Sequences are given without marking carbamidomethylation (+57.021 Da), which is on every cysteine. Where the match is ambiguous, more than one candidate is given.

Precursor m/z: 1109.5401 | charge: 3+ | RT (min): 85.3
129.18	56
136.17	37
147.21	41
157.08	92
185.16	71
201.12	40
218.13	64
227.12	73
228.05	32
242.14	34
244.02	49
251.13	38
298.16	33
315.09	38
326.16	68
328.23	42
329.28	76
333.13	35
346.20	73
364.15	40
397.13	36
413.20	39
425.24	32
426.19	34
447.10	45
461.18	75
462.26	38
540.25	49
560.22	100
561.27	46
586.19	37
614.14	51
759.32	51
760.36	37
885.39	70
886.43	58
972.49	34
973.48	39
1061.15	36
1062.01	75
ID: ALGCDNISYLVPNRFEDGYGLSPEVVDQAK
Reliability: 90%
Modified residues: only the fixed ones
Calculated monoisotopic mass: 3325.5925 Da
Mass error: +1.8 ppm
Share of listed intensity explained: 43%
Bonds covered: 10 of 29
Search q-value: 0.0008
What each peak is: 129.18 -> y1-H2O | 136.17 -> Y immonium | 147.21 -> y1 | 157.08 -> a2 | 185.16 -> b2 | 218.13 -> y2 | 242.14 -> b3 | 328.23 -> y3-H2O | 346.20 -> y3 | 461.18 -> y4 | 560.22 -> y5 | 561.27 -> y5 M+1 | 885.39 -> y8 | 972.49 -> y9 | 1061.15 -> y19^2+

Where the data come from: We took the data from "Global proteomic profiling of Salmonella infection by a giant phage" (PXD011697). Sample species: Salmonella phage SPN3US. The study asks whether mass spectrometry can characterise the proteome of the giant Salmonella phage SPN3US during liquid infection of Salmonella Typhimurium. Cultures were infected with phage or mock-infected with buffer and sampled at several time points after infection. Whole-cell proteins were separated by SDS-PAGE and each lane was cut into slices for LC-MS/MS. Recorded for this sample: material: cells; medium: M9CA medium with glucose. The digestion used trypsin. The peptides were measured on Orbitrap Fusion Lumos. Fragment m/z values are accurate only to about 0.5.